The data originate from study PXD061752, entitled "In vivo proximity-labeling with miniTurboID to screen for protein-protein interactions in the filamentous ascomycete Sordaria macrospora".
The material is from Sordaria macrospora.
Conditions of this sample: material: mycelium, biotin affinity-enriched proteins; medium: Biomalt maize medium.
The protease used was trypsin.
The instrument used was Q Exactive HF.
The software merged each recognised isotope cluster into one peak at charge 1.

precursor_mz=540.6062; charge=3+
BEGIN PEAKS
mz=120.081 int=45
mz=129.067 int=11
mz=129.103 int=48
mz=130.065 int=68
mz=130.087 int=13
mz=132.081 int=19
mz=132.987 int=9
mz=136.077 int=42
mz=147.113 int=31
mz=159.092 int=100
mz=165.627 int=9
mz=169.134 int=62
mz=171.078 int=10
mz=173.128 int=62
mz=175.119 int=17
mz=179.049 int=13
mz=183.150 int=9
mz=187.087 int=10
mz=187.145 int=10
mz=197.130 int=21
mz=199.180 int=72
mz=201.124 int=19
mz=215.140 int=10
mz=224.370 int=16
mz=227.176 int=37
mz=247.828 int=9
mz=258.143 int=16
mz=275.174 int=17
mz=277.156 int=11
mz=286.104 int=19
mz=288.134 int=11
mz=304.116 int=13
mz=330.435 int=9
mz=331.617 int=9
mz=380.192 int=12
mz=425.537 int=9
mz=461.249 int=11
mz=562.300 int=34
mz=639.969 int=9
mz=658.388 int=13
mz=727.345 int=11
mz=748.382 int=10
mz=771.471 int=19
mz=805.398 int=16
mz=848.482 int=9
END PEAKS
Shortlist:
1) ILSTDVDAGWTWQK: 99%
Chemical formula: C74H110N18O23
Calculated mass: 1618.7991 Da
Error: -1.4 ppm
Bonds covered: 7 of 13
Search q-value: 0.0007
Protein: Uricase (SMACR_02127, A0A8S8ZWE1)
Position in protein: 190-203
Taxon: Sordaria macrospora
Peak labels:
- y1 +K, 147.113
- y2 +Q, 275.174
- y3 +W, 461.249
- y4 +T, 562.300
- y5 +W, 748.382
- y6 +G, 805.398
- b2 +IL, 227.176
- y1-H2O, 129.103
- y1-NH3, 130.087
- y2-NH3, 258.143
- a2, 199.180
- int STD-H2O, 286.104
- int STD, 304.116
- W immonium, 159.092